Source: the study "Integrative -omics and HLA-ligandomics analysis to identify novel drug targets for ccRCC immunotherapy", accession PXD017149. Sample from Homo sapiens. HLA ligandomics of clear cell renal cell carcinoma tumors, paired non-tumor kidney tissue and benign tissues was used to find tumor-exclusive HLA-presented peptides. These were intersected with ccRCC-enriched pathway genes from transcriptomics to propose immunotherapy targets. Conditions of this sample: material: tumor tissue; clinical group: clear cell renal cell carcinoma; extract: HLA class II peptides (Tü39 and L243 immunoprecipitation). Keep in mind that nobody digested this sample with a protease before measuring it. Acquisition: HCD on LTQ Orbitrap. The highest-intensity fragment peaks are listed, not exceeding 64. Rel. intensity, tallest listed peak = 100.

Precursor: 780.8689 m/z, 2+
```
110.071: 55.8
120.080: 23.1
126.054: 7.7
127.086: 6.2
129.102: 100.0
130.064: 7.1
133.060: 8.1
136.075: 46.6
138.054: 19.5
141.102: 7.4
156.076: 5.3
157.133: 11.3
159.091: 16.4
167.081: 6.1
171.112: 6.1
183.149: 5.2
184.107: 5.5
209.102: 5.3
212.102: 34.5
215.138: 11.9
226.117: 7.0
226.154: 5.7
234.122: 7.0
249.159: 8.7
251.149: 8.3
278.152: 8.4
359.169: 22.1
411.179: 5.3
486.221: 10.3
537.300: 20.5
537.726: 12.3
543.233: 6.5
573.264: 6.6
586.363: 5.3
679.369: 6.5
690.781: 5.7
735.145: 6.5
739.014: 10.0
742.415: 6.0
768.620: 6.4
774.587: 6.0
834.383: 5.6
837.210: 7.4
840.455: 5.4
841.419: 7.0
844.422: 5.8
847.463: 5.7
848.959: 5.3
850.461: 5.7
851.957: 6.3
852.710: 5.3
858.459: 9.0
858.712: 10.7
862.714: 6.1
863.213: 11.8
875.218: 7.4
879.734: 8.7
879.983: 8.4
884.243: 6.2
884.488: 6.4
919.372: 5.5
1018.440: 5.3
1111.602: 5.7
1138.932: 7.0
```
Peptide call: IAPNFVM[Oxidation]SAAHCVAN [good]
Modified residues: oxidation on M7; Calculated mass: 1559.7225 Da; Share of listed intensity explained: 16%; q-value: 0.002; From protein: Neutrophil elastase (ELANE, P08246); Protein positions: 60-74; Order not shown by the fragments: I1-F5, M7-A10, H11-A14
Fragment annotation:
```
110.071: 55.8 (imm H)
120.080: 23.1 (imm F)
126.054: 7.7 (?)
127.086: 6.2 (?)
129.102: 100.0 (?)
130.064: 7.1 (?)
133.060: 8.1 (y1)
136.075: 46.6 (?)
138.054: 19.5 (?)
141.102: 7.4 (?)
156.076: 5.3 (?)
157.133: 11.3 (a2)
159.091: 16.4 (?)
167.081: 6.1 (?)
171.112: 6.1 (?)
183.149: 5.2 (?)
184.107: 5.5 (?)
209.102: 5.3 (?)
212.102: 34.5 (?)
215.138: 11.9 (?)
226.117: 7.0 (?)
226.154: 5.7 (?)
234.122: 7.0 (?)
249.159: 8.7 (?)
251.149: 8.3 (?)
278.152: 8.4 (?)
359.169: 22.1 (?)
411.179: 5.3 (?)
486.221: 10.3 (?)
537.300: 20.5 (?)
537.726: 12.3 (?)
543.233: 6.5 (y5)
573.264: 6.6 (?)
586.363: 5.3 (?)
679.369: 6.5 (?)
690.781: 5.7 (?)
735.145: 6.5 (?)
739.014: 10.0 (?)
742.415: 6.0 (?)
768.620: 6.4 (?)
774.587: 6.0 (?)
834.383: 5.6 (?)
837.210: 7.4 (?)
840.455: 5.4 (?)
841.419: 7.0 (?)
844.422: 5.8 (?)
847.463: 5.7 (?)
848.959: 5.3 (?)
850.461: 5.7 (?)
851.957: 6.3 (?)
852.710: 5.3 (?)
858.459: 9.0 (?)
858.712: 10.7 (?)
862.714: 6.1 (?)
863.213: 11.8 (?)
875.218: 7.4 (?)
879.734: 8.7 (?)
879.983: 8.4 (?)
884.243: 6.2 (?)
884.488: 6.4 (?)
919.372: 5.5 (y9)
1018.440: 5.3 (y10)
1111.602: 5.7 (?)
1138.932: 7.0 (?)
```